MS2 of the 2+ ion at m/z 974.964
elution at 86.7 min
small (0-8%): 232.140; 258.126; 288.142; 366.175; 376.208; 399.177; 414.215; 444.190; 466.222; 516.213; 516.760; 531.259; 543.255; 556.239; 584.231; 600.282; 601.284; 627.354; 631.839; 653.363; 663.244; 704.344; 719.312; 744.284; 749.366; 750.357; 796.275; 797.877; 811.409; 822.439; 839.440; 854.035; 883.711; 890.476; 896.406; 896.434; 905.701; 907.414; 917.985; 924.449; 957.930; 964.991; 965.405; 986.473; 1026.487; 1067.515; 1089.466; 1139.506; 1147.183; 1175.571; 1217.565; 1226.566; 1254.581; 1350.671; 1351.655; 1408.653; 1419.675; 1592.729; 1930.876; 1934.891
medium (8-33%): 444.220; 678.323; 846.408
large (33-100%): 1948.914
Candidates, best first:
- WAVGEGPLNEFAFSPDGR (confidence 99%)
Mods: none
Calculated monoisotopic mass: 1947.9115 Da
Share of listed intensity explained: 60%
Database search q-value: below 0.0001
Source protein: Dystrophia myotonica WD repeat-containing protein (DMWD, Q09019)
Residues: 280-297
Taxon: Homo sapiens
Matched peaks: 232.140 is y2, 258.126 is b2, 414.215 is b4, 444.220 is y4, 531.259 is y5, 543.255 is b5, 600.282 is b6, 678.323 is y6, 749.366 is y7, 846.408 is y16 2+, 896.434 is y8, 907.414 is b9-NH3, 924.449 is b9, 1139.506 is y10, 1254.581 is b12-NH3, 1592.729 is y15, 1948.914 is p

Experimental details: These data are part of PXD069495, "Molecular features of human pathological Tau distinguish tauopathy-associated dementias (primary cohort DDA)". Material from Homo sapiens was analysed. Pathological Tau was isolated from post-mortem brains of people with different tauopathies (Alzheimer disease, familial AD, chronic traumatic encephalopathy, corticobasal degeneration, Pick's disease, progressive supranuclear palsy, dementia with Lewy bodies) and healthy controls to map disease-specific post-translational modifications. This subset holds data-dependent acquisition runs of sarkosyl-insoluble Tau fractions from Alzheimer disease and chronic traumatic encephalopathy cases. Sample conditions: material: cerebral cortex; clinical group: chronic traumatic encephalopathy; extract: sarkosyl-insoluble fraction. Protease used: trypsin. MS used: timsTOF Pro.